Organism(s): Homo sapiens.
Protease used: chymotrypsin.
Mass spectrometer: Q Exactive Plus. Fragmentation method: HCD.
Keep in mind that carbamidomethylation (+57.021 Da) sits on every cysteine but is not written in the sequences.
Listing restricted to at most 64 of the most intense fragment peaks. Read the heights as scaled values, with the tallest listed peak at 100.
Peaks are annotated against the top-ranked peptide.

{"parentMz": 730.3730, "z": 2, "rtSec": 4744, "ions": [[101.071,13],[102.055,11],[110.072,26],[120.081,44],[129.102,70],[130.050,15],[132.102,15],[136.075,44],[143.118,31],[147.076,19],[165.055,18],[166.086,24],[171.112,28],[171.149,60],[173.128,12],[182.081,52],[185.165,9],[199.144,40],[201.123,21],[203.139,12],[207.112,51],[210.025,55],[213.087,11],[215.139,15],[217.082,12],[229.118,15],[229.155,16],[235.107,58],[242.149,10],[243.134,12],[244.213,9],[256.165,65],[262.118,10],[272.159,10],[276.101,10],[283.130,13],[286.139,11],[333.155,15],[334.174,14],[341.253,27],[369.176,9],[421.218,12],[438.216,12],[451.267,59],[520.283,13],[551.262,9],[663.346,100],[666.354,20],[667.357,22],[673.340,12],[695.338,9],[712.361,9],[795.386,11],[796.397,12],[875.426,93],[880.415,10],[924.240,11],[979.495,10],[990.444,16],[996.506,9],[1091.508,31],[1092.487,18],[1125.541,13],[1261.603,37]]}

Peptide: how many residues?
A total of 13 residues.

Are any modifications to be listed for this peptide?
None to report.

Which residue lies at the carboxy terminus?
Tyrosine, i.e. Y.

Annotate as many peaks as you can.
- y1+, 182.081
- y3+, 451.267
- y5+, 663.346
- y7+, 875.426
- y7++, 438.216
- y8+, 990.444
- y9+, 1091.508
- y11+, 1261.603
- b2+, 199.144
- b3+, 256.165
- a2+, 171.149
- internal GIT, 272.159
- Y immonium, 136.075

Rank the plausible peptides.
{"VVGITDPDPDIRY": "99%"}

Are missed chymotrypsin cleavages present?
Zero.

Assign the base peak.
The annotation at m/z 663.346 is y5+, which stands for the last 5 residues (PDIRY), charge 1+.

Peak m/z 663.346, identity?
That peak, m/z 663.346, is y5+: the last 5 residues (PDIRY), charge 1+.